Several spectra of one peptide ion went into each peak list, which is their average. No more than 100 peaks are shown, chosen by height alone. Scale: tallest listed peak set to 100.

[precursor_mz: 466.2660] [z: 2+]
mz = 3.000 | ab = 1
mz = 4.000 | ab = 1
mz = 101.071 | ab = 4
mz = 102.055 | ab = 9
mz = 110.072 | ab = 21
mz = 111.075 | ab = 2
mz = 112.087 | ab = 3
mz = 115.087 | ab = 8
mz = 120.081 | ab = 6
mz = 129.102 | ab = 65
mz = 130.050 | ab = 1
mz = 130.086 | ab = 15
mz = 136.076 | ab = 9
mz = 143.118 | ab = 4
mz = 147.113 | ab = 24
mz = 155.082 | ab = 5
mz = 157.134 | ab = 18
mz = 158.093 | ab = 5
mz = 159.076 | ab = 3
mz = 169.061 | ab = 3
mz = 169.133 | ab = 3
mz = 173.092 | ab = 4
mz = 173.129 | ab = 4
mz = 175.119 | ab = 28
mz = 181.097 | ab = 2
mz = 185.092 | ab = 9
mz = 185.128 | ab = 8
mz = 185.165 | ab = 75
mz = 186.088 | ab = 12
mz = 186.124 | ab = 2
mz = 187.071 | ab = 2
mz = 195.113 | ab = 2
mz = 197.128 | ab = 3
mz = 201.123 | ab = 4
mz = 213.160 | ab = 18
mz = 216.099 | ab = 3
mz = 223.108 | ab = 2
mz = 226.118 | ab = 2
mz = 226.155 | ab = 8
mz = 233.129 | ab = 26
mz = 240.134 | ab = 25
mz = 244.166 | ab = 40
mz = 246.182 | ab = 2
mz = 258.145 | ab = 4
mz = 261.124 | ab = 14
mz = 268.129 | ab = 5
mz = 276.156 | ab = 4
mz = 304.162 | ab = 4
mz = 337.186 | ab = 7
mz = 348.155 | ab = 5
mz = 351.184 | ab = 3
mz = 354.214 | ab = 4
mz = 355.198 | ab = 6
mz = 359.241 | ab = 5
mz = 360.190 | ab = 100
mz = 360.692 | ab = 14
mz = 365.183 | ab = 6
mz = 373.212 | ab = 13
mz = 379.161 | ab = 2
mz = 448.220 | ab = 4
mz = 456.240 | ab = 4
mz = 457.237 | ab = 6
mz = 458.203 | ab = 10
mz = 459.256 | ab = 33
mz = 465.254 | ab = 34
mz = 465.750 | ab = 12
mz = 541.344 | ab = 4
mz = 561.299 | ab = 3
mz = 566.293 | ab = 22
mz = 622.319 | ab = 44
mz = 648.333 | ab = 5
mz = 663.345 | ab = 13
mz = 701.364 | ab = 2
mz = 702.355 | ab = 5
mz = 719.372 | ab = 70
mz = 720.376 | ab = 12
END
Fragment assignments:
mz,ion
147.113,y1
244.166,y2
459.256,y4
622.319,y5
719.372,y6
360.190,y6++
213.160,b2
129.102,y1-H2O
130.086,y1-NH3
226.155,y2-H2O
354.214,y3-H2O
355.198,y3-NH3
701.364,y6-H2O
351.184,y6-H2O++
185.165,a2
216.099,SQ internal
226.118,QP internal
233.129,PY-CO internal
261.124,PY internal
348.155,PYS internal
379.161,YSQ internal
101.071,imm. Q
136.076,imm. Y
360.692,y6++ M+1
720.376,y6 M+1
Call: VLPYSQPK (confidence 0.99)
Theoretical neutral mass: 930.5175 Da | Bond coverage: 5 of 7

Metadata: Sample from Escherichia coli. The peptide ions were fragmented by HCD.